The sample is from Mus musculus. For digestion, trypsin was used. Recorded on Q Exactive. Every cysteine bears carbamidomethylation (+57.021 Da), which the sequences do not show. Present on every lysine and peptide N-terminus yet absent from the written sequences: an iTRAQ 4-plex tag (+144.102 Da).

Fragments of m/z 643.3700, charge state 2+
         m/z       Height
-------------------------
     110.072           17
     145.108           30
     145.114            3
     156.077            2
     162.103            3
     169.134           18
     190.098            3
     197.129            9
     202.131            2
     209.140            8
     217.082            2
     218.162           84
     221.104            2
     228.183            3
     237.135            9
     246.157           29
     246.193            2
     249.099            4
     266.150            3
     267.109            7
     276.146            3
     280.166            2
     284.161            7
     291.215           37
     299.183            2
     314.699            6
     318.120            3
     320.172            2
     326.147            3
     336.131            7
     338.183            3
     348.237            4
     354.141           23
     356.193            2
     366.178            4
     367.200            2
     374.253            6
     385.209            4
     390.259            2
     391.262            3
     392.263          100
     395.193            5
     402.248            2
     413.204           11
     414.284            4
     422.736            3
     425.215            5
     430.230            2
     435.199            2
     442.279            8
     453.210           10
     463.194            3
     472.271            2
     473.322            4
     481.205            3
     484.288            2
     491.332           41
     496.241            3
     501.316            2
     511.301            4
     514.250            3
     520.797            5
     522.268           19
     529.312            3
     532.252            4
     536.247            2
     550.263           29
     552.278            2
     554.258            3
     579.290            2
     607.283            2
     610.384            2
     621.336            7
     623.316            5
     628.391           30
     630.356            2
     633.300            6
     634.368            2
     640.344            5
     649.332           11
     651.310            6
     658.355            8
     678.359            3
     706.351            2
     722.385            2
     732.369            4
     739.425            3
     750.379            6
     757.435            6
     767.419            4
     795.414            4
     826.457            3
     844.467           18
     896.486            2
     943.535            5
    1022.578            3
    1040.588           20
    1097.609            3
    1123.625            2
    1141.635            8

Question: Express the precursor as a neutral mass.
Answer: A neutral mass of 1284.725 Da follows from (m/z − 1.00728) × 2.

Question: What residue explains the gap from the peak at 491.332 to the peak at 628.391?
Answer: The spacing comes out at 137.059. That corresponds to histidine (H), residue mass 137.059.

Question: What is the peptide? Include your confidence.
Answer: TPVSEHVTK
Estimated confidence: very strong, 99%
Close rivals: -

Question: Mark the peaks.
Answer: y1 at 291.22 | y2 at 392.26 | y3 at 491.33 | y4 at 628.39 | y4 2+ at 314.70 | y5 at 757.44 | y6 at 844.47 | y6 2+ at 422.74 | y7 at 943.54 | y7 2+ at 472.27 | y8 at 1040.59 | y8 2+ at 520.80 | b1 at 246.16 | b3 at 442.28 | b4 at 529.31 | b5 at 658.36 | b6 at 795.41 | y2-H2O at 374.25 | y3-H2O at 473.32 | y4-H2O at 610.38 | y5-H2O at 739.43 | y6-H2O at 826.46 | y8-H2O at 1022.58 | b4-H2O at 511.30 | b5-H2O at 640.34 | a1 at 218.16 | a3 at 414.28 | a4 at 501.32 | a5 at 630.36 | a6 at 767.42 | precursor-H2O 2+ at 634.37 | internal-PV-CO at 169.13 | internal-PV at 197.13 | internal-HV-CO at 209.14 | internal-SE at 217.08 | internal-HV at 237.14 | internal-EH-H2O at 249.10 | internal-PVS-H2O at 266.15 | internal-EH at 267.11 | internal-PVS at 284.16 | internal-HVT-H2O at 320.17 | internal-SEH-H2O at 336.13 | internal-HVT at 338.18 | internal-SEH at 354.14 | internal-EHV at 366.18 | internal-PVSE at 413.20 | internal-VSEH at 453.21 | internal-PVSEH at 550.26 | internal-PVSEHV at 649.33 | imm H at 110.07 | intact tag at 145.11

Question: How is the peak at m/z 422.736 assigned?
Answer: The ion y6 2+ gives the peak at m/z 422.736; it corresponds to the last 6 residues (SEHVTK), charge 2+.

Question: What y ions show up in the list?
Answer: y1, y2, y3, y4, y5, y6, y7 and y8.